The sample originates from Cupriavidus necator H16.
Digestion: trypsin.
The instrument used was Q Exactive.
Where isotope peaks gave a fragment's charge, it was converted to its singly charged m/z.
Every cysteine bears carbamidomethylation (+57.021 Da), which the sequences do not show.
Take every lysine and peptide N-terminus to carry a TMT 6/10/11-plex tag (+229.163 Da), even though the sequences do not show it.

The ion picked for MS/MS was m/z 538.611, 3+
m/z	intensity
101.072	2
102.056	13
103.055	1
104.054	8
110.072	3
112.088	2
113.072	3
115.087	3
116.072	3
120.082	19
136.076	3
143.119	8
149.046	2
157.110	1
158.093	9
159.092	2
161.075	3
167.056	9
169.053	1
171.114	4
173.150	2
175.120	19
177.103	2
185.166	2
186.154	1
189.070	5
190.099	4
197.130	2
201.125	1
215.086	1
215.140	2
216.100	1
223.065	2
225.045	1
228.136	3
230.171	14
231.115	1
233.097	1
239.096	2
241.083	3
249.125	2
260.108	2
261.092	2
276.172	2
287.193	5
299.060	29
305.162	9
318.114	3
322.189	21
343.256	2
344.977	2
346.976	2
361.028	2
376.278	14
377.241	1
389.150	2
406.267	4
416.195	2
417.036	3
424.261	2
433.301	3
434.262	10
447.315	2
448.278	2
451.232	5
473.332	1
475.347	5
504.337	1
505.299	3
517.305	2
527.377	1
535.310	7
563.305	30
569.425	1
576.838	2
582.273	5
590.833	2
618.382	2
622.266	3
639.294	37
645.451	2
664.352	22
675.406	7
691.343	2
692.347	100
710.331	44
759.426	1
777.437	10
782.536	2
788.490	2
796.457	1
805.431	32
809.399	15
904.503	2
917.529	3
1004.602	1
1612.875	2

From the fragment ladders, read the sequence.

Precursor m/z = 538.611, charge = 3+, neutral mass = 1612.811 Da.

Reading the y ions from the C-terminus, with water plus a proton (19.018) as the start:
y1 175.120: +156.102 = R
y2 322.189: +147.069 = F
y3 451.232: +129.043 = E
y4 582.273: +131.041 = M
y5 639.294: +57.021 = G
y6 710.331: +71.037 = A
y7 809.399: +99.068 = V
Step from the final y ion to the whole peptide (MH+): 804.42 = an unresolved gap

Here is the b series, read from the N-terminus and starting from a proton (1.007):
b1 287.193: +286.186 = G with the terminal +229.16
b2 434.262: +147.069 = F
b3 563.305: +129.043 = E
b4 692.347: +129.042 = E
b5 805.431: +113.084 = L/I
b6 904.503: +99.072 = V

The matching peptide is GFEEIVAGMEFR; 1612.812 Da is its calculated mass. These steps cannot tell L from I.

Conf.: very strong, 99%
Labelled peaks:
imm. E: 102.056
imm. M: 104.054
imm. R-NH3: 112.088
imm. F: 120.082
VA-CO internal: 143.119
y1-H2O: 157.110
y1-NH3: 158.093
GM-CO internal: 161.075
VA internal: 171.114
y1: 175.120
GM internal: 189.070
VAG internal: 228.136
cleaved tag: 230.171
ME-CO internal: 233.097
AGM internal: 260.108
ME internal: 261.092
b1: 287.193
y2-NH3: 305.162
GME internal: 318.114
y2: 322.189
AGME internal: 389.150
a2: 406.267
b2: 434.262
y3: 451.232
a3: 535.310
b3: 563.305
y4: 582.273
y5-NH3: 622.266
y5: 639.294
a4: 664.352
b4: 692.347
y6: 710.331
a5: 777.437
b5: 805.431
y7: 809.399
b6: 904.503